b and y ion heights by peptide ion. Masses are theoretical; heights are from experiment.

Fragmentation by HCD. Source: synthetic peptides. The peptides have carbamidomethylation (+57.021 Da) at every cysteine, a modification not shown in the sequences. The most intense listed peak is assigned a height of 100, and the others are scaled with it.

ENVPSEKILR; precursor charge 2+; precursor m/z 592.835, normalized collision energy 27
1) 175.12(4.0) [y1]
2) 244.09(48.0) [b2]
3) 288.20(2.0) [y2]
4) 343.16(12.0) [b3]
5) 401.29(2.0) [y3]
6) 421.76(44.0) [y7++]
7) 471.29(12.0) [y8++]
8) 528.31(3.0) [y9++]
9) 529.38(4.0) [y4]
10) 658.42(2.0) [y5]
11) 745.46(6.0) [y6]
12) 842.51(100.0) [y7]
13) 941.58(5.0) [y8]

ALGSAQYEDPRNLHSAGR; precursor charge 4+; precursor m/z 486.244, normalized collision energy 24
1) 185.13(17.0) [b2]
2) 242.15(2.0) [b3]
3) 336.52(26.0) [y9+++]
4) 390.21(3.0) [y4]
5) 472.23(3.0) [y12+++]
6) 504.28(44.0) [y9++]
7) 514.92(7.0) [y13+++]
8) 527.27(2.0) [y5]
9) 538.60(17.0) [y14+++]
10) 561.79(3.0) [y10++]
11) 567.61(10.0) [y15+++]
12) 586.62(100.0) [y16+++]
13) 624.31(3.0) [y17+++]
14) 626.31(10.0) [y11++]
15) 707.84(25.0) [y12++]
16) 708.35(18.0) [b13++]
17) 771.87(9.0) [y13++]
18) 807.39(4.0) [y14++]
19) 935.41(2.0) [b9]

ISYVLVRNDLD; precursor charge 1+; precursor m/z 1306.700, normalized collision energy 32
1) 364.19(12.0) [b3]
2) 463.26(35.0) [b4]
3) 576.34(13.0) [b5]
4) 632.30(5.0) [y5]
5) 731.37(8.0) [y6]
6) 831.51(16.0) [b7]
7) 945.55(7.0) [b8]
8) 1060.58(100.0) [b9]
9) 1173.66(17.0) [b10]

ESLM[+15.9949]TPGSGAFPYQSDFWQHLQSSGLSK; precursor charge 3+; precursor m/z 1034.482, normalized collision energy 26
1) 234.14(1.1) [y2]
2) 330.17(4.2) [b3]
3) 404.25(1.1) [y4]
4) 477.20(6.3) [b4]
5) 491.28(2.1) [y5]
6) 578.25(4.2) [b5]
7) 706.37(3.2) [y7]
8) 709.36(1.1) [y12++]
9) 810.39(2.1) [y14++]
10) 819.46(3.2) [y8]
11) 956.52(6.3) [y9]
12) 1004.48(26.3) [y17++]
13) 1078.02(10.5) [y18++]
14) 1084.57(3.2) [y10]
15) 1094.48(1.1) [b11]
16) 1113.53(4.2) [y19++]
17) 1142.05(12.6) [y20++]
18) 1185.56(4.2) [y21++]
19) 1214.07(8.4) [y22++]
20) 1262.60(100.0) [y23++]
21) 1313.12(18.9) [y24++]
22) 1386.64(4.2) [y25++]
23) 1417.72(1.1) [y12]

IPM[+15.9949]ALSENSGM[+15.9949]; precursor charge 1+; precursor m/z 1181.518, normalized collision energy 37
1) 166.05(21.0) [y1]
2) 211.14(16.0) [b2]
3) 223.07(18.0) [y2]
4) 310.11(12.0) [y3]
5) 358.18(16.0) [b3]
6) 424.15(6.0) [y4]
7) 429.22(100.0) [b4]
8) 542.30(9.0) [b5]
9) 629.33(3.0) [b6]
10) 640.22(3.0) [y6]
11) 758.38(2.0) [b7]

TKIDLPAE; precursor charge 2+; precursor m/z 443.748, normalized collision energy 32
1) 148.06(100.0) [y1]
2) 219.10(33.0) [y2]
3) 230.15(24.0) [b2]
4) 316.15(61.0) [y3]
5) 334.70(6.0) [b6++]
6) 343.23(11.0) [b3]
7) 429.23(4.0) [y4]
8) 458.26(28.0) [b4]
9) 571.34(94.0) [b5]
10) 739.43(12.0) [b7]

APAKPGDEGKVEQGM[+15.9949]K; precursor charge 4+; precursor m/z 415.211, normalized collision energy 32
1) 147.11(12.1) [y1]
2) 169.10(21.2) [b2]
3) 294.15(5.1) [y2]
4) 351.17(16.2) [y3]
5) 368.23(1.0) [b4]
6) 418.22(2.0) [y7++]
7) 430.87(16.2) [y12+++]
8) 446.73(9.1) [y8++]
9) 473.57(8.1) [y13+++]
10) 479.23(12.1) [y4]
11) 497.25(6.1) [y14+++]
12) 511.25(8.1) [y9++]
13) 529.60(10.1) [y15+++]
14) 568.77(6.1) [y10++]
15) 597.28(15.1) [y11++]
16) 608.27(15.1) [y5]
17) 645.80(100.0) [y12++]
18) 707.34(16.2) [y6]
19) 709.85(6.1) [y13++]
20) 745.37(4.0) [y14++]
21) 835.43(1.0) [y7]
22) 892.46(5.1) [y8]
23) 1021.50(2.0) [y9]
24) 1136.53(2.0) [y10]
25) 1193.55(3.0) [y11]
26) 1290.60(1.0) [y12]

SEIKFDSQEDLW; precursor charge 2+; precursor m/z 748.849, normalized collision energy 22
1) 205.10(100.0) [y1]
2) 217.08(18.0) [b2]
3) 318.18(30.0) [y2]
4) 330.17(11.0) [b3]
5) 433.21(6.0) [y3]
6) 458.26(5.0) [b4]
7) 468.23(2.0) [b8++]
8) 532.75(6.0) [b9++]
9) 562.25(8.0) [y4]
10) 590.26(99.0) [b10++]
11) 605.33(7.0) [b5]
12) 640.81(5.0) [y10++]
13) 646.80(39.0) [b11++]
14) 690.31(4.0) [y5]
15) 720.36(16.0) [b6]
16) 777.34(5.0) [y6]
17) 807.39(6.0) [b7]
18) 892.37(1.0) [y7]
19) 935.45(15.0) [b8]
20) 1039.44(5.0) [y8]
21) 1064.49(16.0) [b9]
22) 1167.53(8.0) [y9]
23) 1179.52(81.0) [b10]
24) 1280.62(5.0) [y10]
25) 1292.60(99.0) [b11]

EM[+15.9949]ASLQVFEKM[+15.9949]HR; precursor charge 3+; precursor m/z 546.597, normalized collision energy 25
1) 175.12(2.0) [y1]
2) 277.09(4.0) [b2]
3) 312.18(1.0) [y2]
4) 432.21(6.0) [y6++]
5) 459.21(2.0) [y3]
6) 481.75(7.0) [y7++]
7) 545.78(21.0) [y8++]
8) 587.31(2.0) [y4]
9) 602.32(29.0) [y9++]
10) 645.83(56.0) [y10++]
11) 681.35(100.0) [y11++]
12) 716.35(2.0) [y5]
13) 754.87(2.0) [y12++]
14) 863.42(4.0) [y6]
15) 962.49(2.0) [y7]

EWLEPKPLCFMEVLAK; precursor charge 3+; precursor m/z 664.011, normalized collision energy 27
1) 147.11(2.0) [y1]
2) 218.15(3.0) [y2]
3) 316.13(7.0) [b2]
4) 331.23(2.0) [y3]
5) 419.23(2.0) [y7++]
6) 429.21(2.0) [b3]
7) 430.30(2.0) [y4]
8) 559.34(5.0) [y5]
9) 604.31(17.0) [y10++]
10) 668.36(8.0) [y11++]
11) 690.39(7.0) [y6]
12) 716.89(100.0) [y12++]
13) 781.41(16.0) [y13++]
14) 837.45(11.0) [y7]
15) 837.95(39.0) [y14++]
16) 997.48(5.0) [y8]
17) 1207.62(26.0) [y10]

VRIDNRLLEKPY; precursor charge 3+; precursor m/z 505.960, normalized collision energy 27
1) 182.08(1.0) [y1]
2) 256.18(1.0) [b2]
3) 279.13(45.0) [y2]
4) 377.72(5.0) [b6++]
5) 407.23(2.0) [y3]
6) 434.26(1.0) [b7++]
7) 484.29(58.0) [b4]
8) 490.80(3.0) [b8++]
9) 516.80(76.0) [y8++]
10) 536.27(1.0) [y4]
11) 555.32(16.0) [b9++]
12) 619.37(100.0) [b10++]
13) 630.85(4.0) [y10++]
14) 649.36(2.0) [y5]
15) 762.44(2.0) [y6]

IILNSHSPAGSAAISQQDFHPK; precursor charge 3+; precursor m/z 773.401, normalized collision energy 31
1) 147.11(13.0) [y1]
2) 227.18(23.0) [b2]
3) 244.17(43.0) [y2]
4) 381.22(9.0) [y3]
5) 493.74(9.0) [y8++]
6) 528.29(10.0) [y4]
7) 574.81(6.0) [b12++]
8) 610.33(12.0) [b13++]
9) 643.32(8.0) [y5]
10) 765.43(20.0) [b7]
11) 771.38(22.0) [y6]
12) 774.41(100.0) [b16++]
13) 889.43(10.0) [y17++]
14) 899.44(20.0) [y7]
15) 986.47(72.0) [y8]
16) 990.54(6.0) [b10]
17) 1046.51(14.0) [y20++]
18) 1099.55(24.0) [y9]
19) 1148.61(10.0) [b12]
20) 1170.59(13.0) [y10]
21) 1219.64(37.0) [b13]
22) 1332.73(7.0) [b14]
23) 1553.77(9.0) [y15]